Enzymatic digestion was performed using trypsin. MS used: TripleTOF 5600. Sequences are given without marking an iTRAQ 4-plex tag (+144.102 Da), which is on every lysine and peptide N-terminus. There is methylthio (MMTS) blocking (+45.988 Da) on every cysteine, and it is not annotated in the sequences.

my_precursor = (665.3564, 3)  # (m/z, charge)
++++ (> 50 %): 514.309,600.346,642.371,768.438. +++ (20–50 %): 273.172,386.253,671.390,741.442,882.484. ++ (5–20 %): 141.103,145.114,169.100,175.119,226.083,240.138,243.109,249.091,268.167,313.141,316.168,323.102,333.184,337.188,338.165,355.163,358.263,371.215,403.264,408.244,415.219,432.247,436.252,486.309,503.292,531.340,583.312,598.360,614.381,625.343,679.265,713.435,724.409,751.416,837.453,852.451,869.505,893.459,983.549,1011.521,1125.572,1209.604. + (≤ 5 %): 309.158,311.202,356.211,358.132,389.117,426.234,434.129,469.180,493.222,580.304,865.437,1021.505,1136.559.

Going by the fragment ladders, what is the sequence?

Given a precursor m/z of 665.3564 and a charge of 3+, the neutral mass equals 1993.047 Da.

y ladder from the C-terminus, baseline water + proton = 19.018:
y1 175.119: +156.101 = R
y3 333.184: +158.065 = maybe A + S, or G + T; order not shown
y5 503.292: +170.108 = maybe A + V, or G + L/I; order not shown
y6 600.346: +97.054 = P
y7 671.390: +71.044 = A
y8 768.438: +97.048 = P
y9 882.484: +114.046 = N
y10 1011.521: +129.037 = E
y11 1125.572: +114.051 = N
MH+ exceeds the last y ion by 868.48, corresponding to an open gap

b ladder, read from the N-terminal end, beginning with a proton (1.007):
b1 273.172: +272.165 = Q with the terminal +144.10
b2 386.253: +113.081 = L/I
b3 514.309: +128.056 = Q
b4 642.371: +128.062 = Q
b5 741.442: +99.071 = V
b6 869.505: +128.063 = Q
b7 983.549: +114.044 = N

These steps get as far as QLQQVQNENPAP<gap 170.108><gap 158.065>R, leaving the gaps open. Any L could be I.

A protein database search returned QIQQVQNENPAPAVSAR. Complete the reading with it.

The gap of 170.108 is AV, calculated 170.106.
The gap of 158.065 is SA, calculated 158.069.
Whole peptide: calculated 1993.046 Da, measured 1993.047.

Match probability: 0.99
Peaks accounted for: 768.438 y8, 600.346 y6, 642.371 b4, 514.309 b3, 273.172 b1, 741.442 b5, 882.484 y9, 386.253 b2, 671.390 y7, 869.505 b6, 486.309 a3, 1011.521 y10, 1125.572 y11, 503.292 y5, 316.168 y3-NH3, 625.343 b4-NH3, 337.188 internal-PAPA, 583.312 y6-NH3, 175.119 y1, 268.167 internal-PAV, 333.184 y3, 983.549 b7, 751.416 y8-NH3, 724.409 b5-NH3, 852.451 y16-H2O 2+, 243.109 internal-QN, 358.263 a2, 1209.604 b9-NH3, 426.234 internal-PAVSA, 865.437 y9-NH3